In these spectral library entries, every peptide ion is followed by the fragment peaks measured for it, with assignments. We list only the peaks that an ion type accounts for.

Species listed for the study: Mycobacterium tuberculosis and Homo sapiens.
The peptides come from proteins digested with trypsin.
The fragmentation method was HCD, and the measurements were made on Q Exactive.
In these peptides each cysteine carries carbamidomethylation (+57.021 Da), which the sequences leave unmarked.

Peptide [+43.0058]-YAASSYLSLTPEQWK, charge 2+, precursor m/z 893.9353
278.113=10000 = b2
687.343=8384 = y5
349.149=6260 = b3
207.076=4771 = b1
136.075=4197 = Imm-Y
788.384=4028 = y6
668.271=3425 = b6-H2O
988.507=3245 = y8
505.204=1648 = b5-H2O
901.464=1528 = y7
1101.581=1368 = y9
436.182=1348 = b4
461.246=1339 = y3
179.081=1277 = a1
418.169=1272 = b4-H2O
355.158=1158 = internal-PEQ
147.112=984 = y1
Assignment confidence: strong